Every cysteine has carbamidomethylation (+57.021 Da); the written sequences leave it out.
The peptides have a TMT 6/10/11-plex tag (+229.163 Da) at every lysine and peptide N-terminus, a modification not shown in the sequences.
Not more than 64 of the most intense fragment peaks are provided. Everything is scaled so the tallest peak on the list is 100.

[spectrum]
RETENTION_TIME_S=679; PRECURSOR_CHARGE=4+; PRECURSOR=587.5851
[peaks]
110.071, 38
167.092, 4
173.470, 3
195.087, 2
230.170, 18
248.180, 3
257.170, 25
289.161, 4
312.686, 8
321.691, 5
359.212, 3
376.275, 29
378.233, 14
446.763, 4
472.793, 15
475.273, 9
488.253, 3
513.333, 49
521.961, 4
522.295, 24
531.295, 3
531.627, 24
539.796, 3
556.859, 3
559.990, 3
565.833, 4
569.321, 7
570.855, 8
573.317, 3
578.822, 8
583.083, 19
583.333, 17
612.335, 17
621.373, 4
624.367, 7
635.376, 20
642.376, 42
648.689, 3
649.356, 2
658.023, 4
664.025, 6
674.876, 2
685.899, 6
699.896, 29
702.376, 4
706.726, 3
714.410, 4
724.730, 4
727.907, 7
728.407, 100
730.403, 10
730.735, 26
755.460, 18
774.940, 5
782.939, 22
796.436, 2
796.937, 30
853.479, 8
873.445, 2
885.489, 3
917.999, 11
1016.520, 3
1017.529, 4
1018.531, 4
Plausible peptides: {"EEVKPVEEGHLEHK": 0.99}
Modified residues: only the fixed ones
Calculated monoisotopic mass: 2346.3152 Da
Precursor mass error: -1.7 ppm
Cleavages seen: 11 of 13
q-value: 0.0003
Species: Chaetomium thermophilum
Observed mass: 2346.311 Da
Order not shown by the fragments: V3-K4, P5-V6
Labelled peaks: 376.275 y1 | 513.333 y2 | 257.170 y2 2+ | 642.376 y3 | 321.691 y3 2+ | 755.460 y4 | 378.233 y4 2+ | 446.763 y5 2+ | 475.273 y6 2+ | 539.796 y7 2+ | 702.376 y10 2+ | 359.212 b1 | 488.253 b2 | 472.793 b4 2+ | 570.855 b6 2+ | 635.376 b7 2+ | 699.896 b8 2+ | 728.407 b9 2+ | 796.937 b10 2+ | 531.627 b10 3+ | 853.479 b11 2+ | 569.321 b11 3+ | 917.999 b12 2+ | 612.335 b12 3+ | 658.023 b13 3+ | 624.367 y3-H2O | 312.686 y3-H2O 2+ | 583.083 prec-H2O 4+ | 583.333 prec-NH3 4+ | 167.092 internal GH-CO | 195.087 internal GH | 110.071 H immonium | 230.170 whole tag

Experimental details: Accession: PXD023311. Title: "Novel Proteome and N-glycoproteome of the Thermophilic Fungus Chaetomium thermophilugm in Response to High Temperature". The sample analysed here came from Thermochaetoides thermophila. Sample conditions: strain: CGMCC 3.17990; material: mycelium; medium: CCM medium; time: 3 days growth; temperature: 30, 50 and 55 °C mixed in one TMT set; fraction: 4. Proteins were subjected to digestion with trypsin. Instrument: Q Exactive Plus (fragmentation by HCD).